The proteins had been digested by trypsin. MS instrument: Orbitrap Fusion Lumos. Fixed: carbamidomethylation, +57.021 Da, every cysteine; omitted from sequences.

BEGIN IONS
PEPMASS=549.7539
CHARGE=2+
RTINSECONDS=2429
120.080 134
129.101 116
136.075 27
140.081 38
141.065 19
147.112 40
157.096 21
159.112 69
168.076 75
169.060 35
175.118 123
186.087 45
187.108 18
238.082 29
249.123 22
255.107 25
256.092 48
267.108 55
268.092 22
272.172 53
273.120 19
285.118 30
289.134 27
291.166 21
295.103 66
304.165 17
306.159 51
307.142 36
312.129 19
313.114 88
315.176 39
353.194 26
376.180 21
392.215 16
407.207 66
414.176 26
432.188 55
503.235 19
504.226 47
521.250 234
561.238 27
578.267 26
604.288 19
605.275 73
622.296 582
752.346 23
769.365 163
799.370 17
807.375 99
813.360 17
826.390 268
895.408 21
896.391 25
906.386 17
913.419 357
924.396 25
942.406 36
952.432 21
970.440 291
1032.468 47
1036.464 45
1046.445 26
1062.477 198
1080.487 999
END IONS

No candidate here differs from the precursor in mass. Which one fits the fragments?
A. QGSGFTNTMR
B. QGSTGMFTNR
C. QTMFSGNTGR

A, sequence QGSGFTNTMR. Matched fragment ions of the b and y series: 12 for A, 7 for B and 3 for C.

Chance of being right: 99%
Marked peaks: Imm-F at 120.08 | b2-H2O at 168.08 | b2-NH3 at 169.06 | y1 at 175.12 | b2 at 186.09 | int FT at 249.12 | b3-H2O at 255.11 | b3-NH3 at 256.09 | b3 at 273.12 | y2-NH3 at 289.13 | y2 at 306.16 | b4-H2O at 312.13 | b4-NH3 at 313.11 | y6-H2O^2 at 376.18 | y3 at 407.21 | y4-H2O at 503.24 | y4-NH3 at 504.23 | y4 at 521.25 | y5-H2O at 604.29 | y5-NH3 at 605.28 | y5 at 622.30 | y6-NH3 at 752.35 | y6 at 769.37 | y7 at 826.39 | y8-H2O at 895.41 | y8-NH3 at 896.39 | b9-H2O at 906.39 | y8 at 913.42 | b9 at 924.40 | y9-H2O at 952.43 | y9 at 970.44